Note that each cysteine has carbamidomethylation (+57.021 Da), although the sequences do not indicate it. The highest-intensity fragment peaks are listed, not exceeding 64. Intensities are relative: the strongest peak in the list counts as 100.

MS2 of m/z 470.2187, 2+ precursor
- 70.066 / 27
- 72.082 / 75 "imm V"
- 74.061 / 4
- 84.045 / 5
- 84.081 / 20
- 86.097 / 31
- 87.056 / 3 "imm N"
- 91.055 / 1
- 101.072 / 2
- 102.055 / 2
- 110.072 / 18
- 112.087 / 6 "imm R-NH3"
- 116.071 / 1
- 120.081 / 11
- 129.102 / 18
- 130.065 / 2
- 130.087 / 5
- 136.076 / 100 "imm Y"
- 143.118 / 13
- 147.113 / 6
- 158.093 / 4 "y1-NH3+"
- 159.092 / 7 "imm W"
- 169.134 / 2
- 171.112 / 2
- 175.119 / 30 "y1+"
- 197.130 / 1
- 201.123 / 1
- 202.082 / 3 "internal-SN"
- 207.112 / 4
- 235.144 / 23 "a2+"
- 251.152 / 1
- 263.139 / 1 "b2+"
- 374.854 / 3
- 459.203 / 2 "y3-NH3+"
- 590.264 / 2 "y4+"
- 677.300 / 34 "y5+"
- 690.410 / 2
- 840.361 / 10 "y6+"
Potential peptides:
* VYSNWDR [0.99]
Modifications: none
Theoretical neutral mass: 938.4246 Da
Share of listed intensity explained: 62%
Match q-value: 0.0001
Order not fixed by the main ion series: N4-D6

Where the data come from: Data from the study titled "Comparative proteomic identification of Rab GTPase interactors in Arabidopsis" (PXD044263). The sample originates from Arabidopsis thaliana. Conditions of this sample: strain: Col-0; material: roots; treatment: naphthyl acetic acid; dose: 5 µM; time: 3 days after treatment (17 days growth); medium: 0.3x Murashige and Skoog, 1% sucrose, liquid; extract: anti-GFP co-immunoprecipitation of crosslinked microsomes. The digestion used trypsin. Measured on Q Exactive.